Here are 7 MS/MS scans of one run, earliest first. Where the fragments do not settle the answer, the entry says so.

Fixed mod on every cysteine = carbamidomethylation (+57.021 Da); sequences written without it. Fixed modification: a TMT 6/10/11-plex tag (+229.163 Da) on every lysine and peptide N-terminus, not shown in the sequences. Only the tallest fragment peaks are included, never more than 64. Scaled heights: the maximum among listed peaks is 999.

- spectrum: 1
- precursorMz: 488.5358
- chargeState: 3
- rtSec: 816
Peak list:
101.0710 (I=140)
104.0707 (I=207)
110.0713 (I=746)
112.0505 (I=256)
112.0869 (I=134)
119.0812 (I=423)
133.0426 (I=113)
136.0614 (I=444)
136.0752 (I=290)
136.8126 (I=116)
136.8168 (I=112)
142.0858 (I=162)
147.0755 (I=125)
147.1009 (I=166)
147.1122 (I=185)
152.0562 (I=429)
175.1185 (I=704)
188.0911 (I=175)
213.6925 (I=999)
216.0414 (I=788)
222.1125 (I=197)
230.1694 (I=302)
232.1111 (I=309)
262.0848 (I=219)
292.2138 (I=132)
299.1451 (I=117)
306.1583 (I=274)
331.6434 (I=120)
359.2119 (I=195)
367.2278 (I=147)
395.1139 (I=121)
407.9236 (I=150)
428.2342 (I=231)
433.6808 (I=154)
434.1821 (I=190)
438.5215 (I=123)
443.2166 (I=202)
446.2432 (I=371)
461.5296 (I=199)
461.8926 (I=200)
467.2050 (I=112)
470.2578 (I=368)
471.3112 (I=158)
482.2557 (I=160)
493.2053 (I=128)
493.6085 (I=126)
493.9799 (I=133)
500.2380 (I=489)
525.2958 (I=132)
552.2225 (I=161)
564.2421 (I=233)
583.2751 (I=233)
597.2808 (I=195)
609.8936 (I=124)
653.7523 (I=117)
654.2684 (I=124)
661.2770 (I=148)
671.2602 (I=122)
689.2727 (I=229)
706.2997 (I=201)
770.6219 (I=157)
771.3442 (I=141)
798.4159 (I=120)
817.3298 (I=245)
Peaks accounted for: 175.1185 y1, 306.1583 y2, 443.2166 y3, 222.1125 y3²⁺, 500.2380 y4, 359.2119 b1, 446.2432 b2, 689.2727 b3, 817.3298 b4, 583.2751 y5-CH4SO, 428.2342 b2-H2O, 671.2602 b3-H2O, 661.2770 a3, 467.2050 p-CH4SO³⁺, 101.0710 imm. Q, 110.0713 imm. H, 112.0869 imm. R-NH3, 136.0752 imm. Y, 216.0414 imm. Y(ph), 230.1694 intact tag
Candidate: ESY[Phospho]QM[Oxidation]GHMR
Confidence: 99%
Mods: phosphorylation on Y3 and oxidation on M5 | Monoisotopic mass: 1462.5937 Da | Bond coverage: 8 of 8 | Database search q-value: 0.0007 | Taxon: Homo sapiens | Neutral mass: 1462.586 Da

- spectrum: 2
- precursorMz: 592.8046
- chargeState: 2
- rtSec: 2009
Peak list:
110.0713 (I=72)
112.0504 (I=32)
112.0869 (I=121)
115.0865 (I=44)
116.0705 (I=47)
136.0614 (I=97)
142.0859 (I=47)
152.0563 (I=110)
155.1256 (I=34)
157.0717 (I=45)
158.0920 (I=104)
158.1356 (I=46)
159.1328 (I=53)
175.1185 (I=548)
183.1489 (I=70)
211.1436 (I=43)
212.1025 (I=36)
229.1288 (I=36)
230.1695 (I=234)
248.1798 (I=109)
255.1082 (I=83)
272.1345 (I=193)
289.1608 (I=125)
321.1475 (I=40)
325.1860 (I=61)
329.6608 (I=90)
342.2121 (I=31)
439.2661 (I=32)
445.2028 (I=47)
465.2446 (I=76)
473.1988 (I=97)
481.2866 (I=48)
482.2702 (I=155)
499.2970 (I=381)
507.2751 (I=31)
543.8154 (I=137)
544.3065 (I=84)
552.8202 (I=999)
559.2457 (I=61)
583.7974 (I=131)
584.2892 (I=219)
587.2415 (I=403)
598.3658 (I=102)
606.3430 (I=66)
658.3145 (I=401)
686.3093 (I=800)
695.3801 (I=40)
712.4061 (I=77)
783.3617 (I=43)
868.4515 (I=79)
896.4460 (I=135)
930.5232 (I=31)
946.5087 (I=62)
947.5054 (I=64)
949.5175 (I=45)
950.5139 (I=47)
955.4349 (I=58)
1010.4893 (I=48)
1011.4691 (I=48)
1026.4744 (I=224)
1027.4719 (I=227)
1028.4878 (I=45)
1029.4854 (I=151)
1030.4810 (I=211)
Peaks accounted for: 175.1185 y1, 289.1608 y2, 499.2970 y4, 598.3658 y5, 712.4061 y6, 473.1988 b1, 587.2415 b2, 686.3093 b3, 783.3617 b4, 896.4460 b5, 1010.4893 b6, 158.0920 y1-NH3, 272.1345 y2-NH3, 481.2866 y4-H2O, 482.2702 y4-NH3, 695.3801 y6-NH3, 445.2028 a1, 559.2457 a2, 658.3145 a3, 868.4515 a5, 543.8154 p-H3PO4²⁺, 583.7974 p-H2O²⁺, 584.2892 p-NH3²⁺, 183.1489 internal-PL-CO, 211.1436 internal-PL, 325.1860 internal-PLN, 112.0869 imm. R-NH3, 230.1695 intact tag
Candidate: Y[Phospho]NVPLNR
Confidence: 99%
Mods: phosphorylation on Y1 | Monoisotopic mass: 1183.5954 Da | Bond coverage: 6 of 6 | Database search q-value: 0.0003 | Taxon: Homo sapiens | Neutral mass: 1183.595 Da

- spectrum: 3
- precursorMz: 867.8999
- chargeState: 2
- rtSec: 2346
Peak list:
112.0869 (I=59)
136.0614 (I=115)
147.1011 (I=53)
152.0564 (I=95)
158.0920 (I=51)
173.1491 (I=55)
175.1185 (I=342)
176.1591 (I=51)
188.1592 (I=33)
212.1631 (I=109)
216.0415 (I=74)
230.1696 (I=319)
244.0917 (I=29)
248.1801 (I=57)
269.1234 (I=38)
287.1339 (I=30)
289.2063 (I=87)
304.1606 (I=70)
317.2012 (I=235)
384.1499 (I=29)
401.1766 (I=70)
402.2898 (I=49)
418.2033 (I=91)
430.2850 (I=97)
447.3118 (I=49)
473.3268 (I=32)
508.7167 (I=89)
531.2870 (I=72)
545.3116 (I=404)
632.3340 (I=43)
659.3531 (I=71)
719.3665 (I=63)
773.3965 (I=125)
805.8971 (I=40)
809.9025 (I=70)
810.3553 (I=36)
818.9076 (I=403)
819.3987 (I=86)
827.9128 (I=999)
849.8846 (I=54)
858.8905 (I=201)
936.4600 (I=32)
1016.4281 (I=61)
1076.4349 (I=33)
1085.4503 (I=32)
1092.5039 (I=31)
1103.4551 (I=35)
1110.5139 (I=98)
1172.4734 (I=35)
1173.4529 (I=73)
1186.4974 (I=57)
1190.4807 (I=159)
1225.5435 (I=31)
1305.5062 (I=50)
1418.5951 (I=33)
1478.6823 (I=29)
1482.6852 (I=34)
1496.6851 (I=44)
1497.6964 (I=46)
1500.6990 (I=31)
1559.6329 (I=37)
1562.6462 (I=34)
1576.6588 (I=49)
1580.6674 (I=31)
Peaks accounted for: 175.1185 y1, 304.1606 y2, 418.2033 y3, 1418.5951 y11, 317.2012 b1, 430.2850 b2, 158.0920 y1-NH3, 287.1339 y2-NH3, 401.1766 y3-NH3, 289.2063 a1, 402.2898 a2, 818.9076 p-H3PO4²⁺, 858.8905 p-H2O²⁺, 112.0869 imm. R-NH3, 230.1696 intact tag
Candidate: SIT[Phospho]IQGNLT[Phospho]NER
Confidence: 45%
Other possibilities: something else (confidence 55%)
Neutral mass: 1733.785 Da

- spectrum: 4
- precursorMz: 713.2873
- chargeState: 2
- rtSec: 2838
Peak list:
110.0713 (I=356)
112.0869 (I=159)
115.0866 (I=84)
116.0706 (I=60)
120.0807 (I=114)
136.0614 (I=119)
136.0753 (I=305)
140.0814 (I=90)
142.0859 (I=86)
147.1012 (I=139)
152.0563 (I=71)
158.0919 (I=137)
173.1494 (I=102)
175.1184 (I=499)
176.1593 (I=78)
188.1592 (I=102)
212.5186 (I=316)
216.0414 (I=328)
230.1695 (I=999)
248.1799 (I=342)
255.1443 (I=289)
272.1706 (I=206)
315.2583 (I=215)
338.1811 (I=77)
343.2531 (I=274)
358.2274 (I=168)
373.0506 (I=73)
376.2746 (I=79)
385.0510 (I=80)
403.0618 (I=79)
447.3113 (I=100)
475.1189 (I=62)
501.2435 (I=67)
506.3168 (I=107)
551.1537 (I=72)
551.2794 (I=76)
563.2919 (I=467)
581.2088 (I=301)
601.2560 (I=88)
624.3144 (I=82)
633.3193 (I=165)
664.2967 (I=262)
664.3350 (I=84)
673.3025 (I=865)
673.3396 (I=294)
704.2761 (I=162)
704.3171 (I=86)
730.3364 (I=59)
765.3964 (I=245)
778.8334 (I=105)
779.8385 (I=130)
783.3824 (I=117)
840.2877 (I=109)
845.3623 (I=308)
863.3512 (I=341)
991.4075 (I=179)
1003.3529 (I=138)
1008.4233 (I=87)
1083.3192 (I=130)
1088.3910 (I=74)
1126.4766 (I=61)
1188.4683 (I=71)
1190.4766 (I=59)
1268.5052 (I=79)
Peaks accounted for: 175.1184 y1, 338.1811 y2, 581.2088 y3, 840.2877 y6, 1083.3192 y7, 343.2531 b1, 730.3364 b4, 845.3623 b5, 1088.3910 b6, 158.0919 y1-NH3, 315.2583 a1, 664.2967 p-H3PO4²⁺, 704.2761 p-H2O²⁺, 112.0869 imm. R-NH3, 136.0753 imm. Y, 216.0414 imm. Y(ph), 230.1695 intact tag
Candidate: IY[Phospho]SGDY[Phospho]YR
Confidence: 90%
Other possibilities: IY[Phospho]SGDYY[Phospho]R (confidence 5%)
Positional isomers that this scan does not fully resolve.
Mods: phosphorylation on Y2 and phosphorylation on Y6 | Monoisotopic mass: 1424.5618 Da | Bond coverage: 6 of 7 | Neutral mass: 1424.560 Da

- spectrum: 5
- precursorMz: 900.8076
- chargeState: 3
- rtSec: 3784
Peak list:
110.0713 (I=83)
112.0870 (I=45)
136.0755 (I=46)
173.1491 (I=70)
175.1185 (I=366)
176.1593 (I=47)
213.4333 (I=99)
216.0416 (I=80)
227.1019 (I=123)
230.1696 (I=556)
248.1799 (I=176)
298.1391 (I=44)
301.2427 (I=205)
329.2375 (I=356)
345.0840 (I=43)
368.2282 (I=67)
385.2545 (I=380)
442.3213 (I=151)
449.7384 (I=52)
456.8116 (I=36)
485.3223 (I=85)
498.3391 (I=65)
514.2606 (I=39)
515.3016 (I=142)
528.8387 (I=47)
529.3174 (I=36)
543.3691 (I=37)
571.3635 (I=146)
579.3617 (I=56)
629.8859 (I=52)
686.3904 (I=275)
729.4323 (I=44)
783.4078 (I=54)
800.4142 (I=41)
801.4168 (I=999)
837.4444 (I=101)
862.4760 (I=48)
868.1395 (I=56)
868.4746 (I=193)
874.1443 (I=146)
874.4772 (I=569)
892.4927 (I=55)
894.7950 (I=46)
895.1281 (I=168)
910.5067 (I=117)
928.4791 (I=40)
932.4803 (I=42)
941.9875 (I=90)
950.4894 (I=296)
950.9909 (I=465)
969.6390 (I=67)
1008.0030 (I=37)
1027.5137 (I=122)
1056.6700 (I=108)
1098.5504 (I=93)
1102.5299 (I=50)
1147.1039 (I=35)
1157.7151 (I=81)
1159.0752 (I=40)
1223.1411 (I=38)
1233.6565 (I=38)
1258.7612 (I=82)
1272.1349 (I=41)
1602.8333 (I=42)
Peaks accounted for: 175.1185 y1, 385.2545 y3, 498.3391 y4, 456.8116 y6²⁺, 969.6390 y7, 485.3223 y7²⁺, 1056.6700 y8, 528.8387 y8²⁺, 1157.7151 y9, 579.3617 y9²⁺, 1258.7612 y10, 629.8859 y10²⁺, 1602.8333 y12, 837.4444 y13²⁺, 950.4894 y15²⁺, 1008.0030 y16²⁺, 329.2375 b1, 442.3213 b2, 571.3635 b3, 686.3904 b4, 801.4168 b5, 1027.5137 b7, 1098.5504 b8, 368.2282 y3-NH3, 783.4078 b5-H2O, 301.2427 a1, 543.3691 a3, 868.1395 p-H3PO4³⁺, 894.7950 p-H2O³⁺, 895.1281 p-NH3³⁺, 227.1019 internal-PE, 298.1391 internal-PEA, 345.0840 internal-TY[Phospho], 112.0870 imm. R-NH3, 136.0755 imm. Y, 216.0416 imm. Y(ph), 230.1696 intact tag, 950.9909 y15²⁺ iso1
Candidate: VLEDDPEATY[Phospho]TTSGGKIPIR
Confidence: 90%
Mods: phosphorylation on Y10 | Monoisotopic mass: 2699.3825 Da | Bond coverage: 15 of 19 | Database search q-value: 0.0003 | Taxon: Homo sapiens | Neutral mass: 2699.401 Da

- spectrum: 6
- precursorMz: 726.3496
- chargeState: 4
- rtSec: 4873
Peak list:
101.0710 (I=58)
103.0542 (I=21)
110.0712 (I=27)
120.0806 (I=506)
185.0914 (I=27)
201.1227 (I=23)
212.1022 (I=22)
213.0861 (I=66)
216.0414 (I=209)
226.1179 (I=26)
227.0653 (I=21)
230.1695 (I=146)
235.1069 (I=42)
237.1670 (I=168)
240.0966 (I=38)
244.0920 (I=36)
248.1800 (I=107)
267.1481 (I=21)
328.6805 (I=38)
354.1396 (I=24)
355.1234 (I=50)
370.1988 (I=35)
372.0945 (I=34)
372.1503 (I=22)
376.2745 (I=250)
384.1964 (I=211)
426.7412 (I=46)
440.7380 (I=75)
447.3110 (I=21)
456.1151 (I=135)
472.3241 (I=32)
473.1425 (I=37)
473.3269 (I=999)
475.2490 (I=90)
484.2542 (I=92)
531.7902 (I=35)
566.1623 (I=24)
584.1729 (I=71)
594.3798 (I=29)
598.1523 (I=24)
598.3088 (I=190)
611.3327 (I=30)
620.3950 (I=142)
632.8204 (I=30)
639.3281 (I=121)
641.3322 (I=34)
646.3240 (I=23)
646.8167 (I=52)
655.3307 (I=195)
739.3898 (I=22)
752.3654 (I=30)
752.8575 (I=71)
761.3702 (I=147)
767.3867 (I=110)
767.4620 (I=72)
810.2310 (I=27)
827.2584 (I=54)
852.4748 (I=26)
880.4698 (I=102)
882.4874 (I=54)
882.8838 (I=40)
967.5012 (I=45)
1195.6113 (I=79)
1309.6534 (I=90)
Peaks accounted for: none
Candidate: none found
Neutral mass: 2901.369 Da

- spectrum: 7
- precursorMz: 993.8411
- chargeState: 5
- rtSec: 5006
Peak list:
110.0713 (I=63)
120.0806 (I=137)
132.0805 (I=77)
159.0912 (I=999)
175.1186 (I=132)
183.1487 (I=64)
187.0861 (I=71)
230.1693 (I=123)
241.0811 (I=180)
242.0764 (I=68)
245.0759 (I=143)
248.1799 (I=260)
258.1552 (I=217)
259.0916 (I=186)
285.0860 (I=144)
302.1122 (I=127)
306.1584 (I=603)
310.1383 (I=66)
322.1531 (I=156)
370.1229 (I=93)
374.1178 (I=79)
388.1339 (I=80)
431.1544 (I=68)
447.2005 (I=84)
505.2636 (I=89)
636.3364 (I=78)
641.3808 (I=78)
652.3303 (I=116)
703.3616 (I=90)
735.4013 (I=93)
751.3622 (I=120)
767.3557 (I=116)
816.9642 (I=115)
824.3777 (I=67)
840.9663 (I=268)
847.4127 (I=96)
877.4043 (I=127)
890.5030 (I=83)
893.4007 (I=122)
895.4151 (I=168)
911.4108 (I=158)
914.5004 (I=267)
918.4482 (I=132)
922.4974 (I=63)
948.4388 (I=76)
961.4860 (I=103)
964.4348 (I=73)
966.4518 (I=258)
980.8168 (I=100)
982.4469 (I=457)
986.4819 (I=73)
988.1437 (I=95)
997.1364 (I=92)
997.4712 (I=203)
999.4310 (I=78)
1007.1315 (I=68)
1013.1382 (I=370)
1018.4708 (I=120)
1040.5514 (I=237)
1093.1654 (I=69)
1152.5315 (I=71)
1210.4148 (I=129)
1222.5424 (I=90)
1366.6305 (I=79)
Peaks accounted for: 175.1186 y1, 306.1584 y2, 1040.5514 y10, 840.9663 y14²⁺, 914.5004 y15²⁺, 948.4388 y22³⁺, 1013.1382 y24³⁺, 505.2636 b3, 652.3303 b4, 767.3557 b5, 824.3777 b6, 911.4108 b7, 982.4469 b8, 703.3616 b5-CH4SO, 847.4127 b7-CH4SO, 893.4007 b7-H2O, 918.4482 b8-CH4SO, 964.4348 b8-H2O, 241.0811 internal-EE-H2O, 245.0759 internal-DE, 259.0916 internal-EE, 302.1122 internal-WD, 310.1383 internal-PPD, 370.1229 internal-EEE-H2O, 374.1178 internal-DEE, 388.1339 internal-EEE, 431.1544 internal-WDE, 447.2005 internal-PPDH, 641.3808 internal-PGKE, 110.0713 imm. H, 120.0806 imm. F, 159.0912 imm. W, 230.1693 intact tag
Candidate: M[Oxidation]AGFDGSAWDEEEEEPPDHQYY[Phospho]NDFPGKEPPLGGVVDMR
Confidence: 45%
Other possibilities: M[Oxidation]AGFDGSAWDEEEEEPPDHQY[Phospho]YNDFPGKEPPLGGVVDMR (confidence 45%)
Positional isomers that this scan does not fully resolve.
Taxon: Homo sapiens | Neutral mass: 4964.169 Da

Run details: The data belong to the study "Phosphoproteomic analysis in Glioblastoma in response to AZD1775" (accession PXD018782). Species of origin: Homo sapiens. Conditions of this sample: strain: patient-derived xenograft line GBM12; material: glioblastoma xenograft tumour tissue; health: glioblastoma; method: TMT10plex labelling. Protease used: trypsin. How were the ions fragmented? By HCD.